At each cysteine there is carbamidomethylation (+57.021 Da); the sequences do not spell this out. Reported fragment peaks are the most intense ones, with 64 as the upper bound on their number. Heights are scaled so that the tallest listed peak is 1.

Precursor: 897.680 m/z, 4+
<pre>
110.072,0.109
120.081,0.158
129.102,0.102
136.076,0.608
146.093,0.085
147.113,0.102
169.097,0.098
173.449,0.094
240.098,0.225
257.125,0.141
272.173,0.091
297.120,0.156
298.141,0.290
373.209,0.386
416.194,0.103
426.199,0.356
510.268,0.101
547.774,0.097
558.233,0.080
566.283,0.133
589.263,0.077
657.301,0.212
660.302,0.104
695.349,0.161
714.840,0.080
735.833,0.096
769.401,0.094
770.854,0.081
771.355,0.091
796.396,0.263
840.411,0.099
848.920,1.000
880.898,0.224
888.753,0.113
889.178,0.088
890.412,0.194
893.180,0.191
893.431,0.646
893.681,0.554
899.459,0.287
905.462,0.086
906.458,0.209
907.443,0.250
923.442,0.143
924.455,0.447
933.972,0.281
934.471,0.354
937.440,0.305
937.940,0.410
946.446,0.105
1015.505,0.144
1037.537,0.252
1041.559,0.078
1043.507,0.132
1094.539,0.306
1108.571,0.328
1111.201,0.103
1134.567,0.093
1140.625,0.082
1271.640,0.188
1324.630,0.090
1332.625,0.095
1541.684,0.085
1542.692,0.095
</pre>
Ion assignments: imm(H) at 110.072; imm(F) at 120.081; y1-H2O+ at 129.102; imm(Y) at 136.076; y1+ at 147.113; int(PA) at 169.097; b2-NH3+ at 240.098; b2+ at 257.125; b3-NH3+ at 297.120; int(PAE) at 298.141; y3+ at 373.209; int(PAEQ) at 426.199; y4+ at 510.268; b5-NH3+ at 558.233; y15+++ at 566.283; int(PAEQY) at 589.263; b6-NH3+ at 657.301; int(PAEQYA) at 660.302; y6+ at 695.349; b13-NH3++ at 735.833; b7-H2O+ at 769.401; b14-H2O++ at 770.854; b14-H2O++ isotope at 771.355; y7+ at 796.396; y15-NH3++ at 840.411; y15++ at 848.920; b16-H2O++ at 880.898; y24+++ at 888.753; p-H2O++++ at 893.180; p-NH3++++ at 893.431; p-NH3++++ isotope at 893.681; y16++ at 905.462; b8-H2O+ at 906.458; b8-NH3+ at 907.443; y17++ at 933.972; y17++ isotope at 934.471; b17-H2O++ at 937.440; b17-NH3++ at 937.940; b17++ at 946.446; y18++ at 1015.505; y9+ at 1037.537; y10+ at 1108.571; y30+++ at 1111.201; y11+ at 1271.640; b24++ at 1332.625; b14-NH3+ at 1541.684; b14-NH3+ isotope at 1542.692
Proposed sequence: QQGFNVLHPMGYDAYGLPAEQYAIQTGQHPEK
Confidence in the match: 0.90
Monoisotopic mass: 3586.6940 Da; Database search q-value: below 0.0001; Order not fixed by the main ion series: G3-H8, P9-A14, P18-Q21, G27-Q28, P30-E31

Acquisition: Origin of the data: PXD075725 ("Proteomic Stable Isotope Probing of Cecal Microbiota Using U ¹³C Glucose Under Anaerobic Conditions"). Recorded for this sample: organism: mouse cecal microbiota; treatment: 100% U-13C glucose labelling; medium: deoxygenated M9 medium with 0.3 g/L sodium thioglycolate; setting: anaerobic incubation. Cleaved with trypsin. For these measurements the instrument was Orbitrap Fusion Lumos and fragmentation was done by HCD.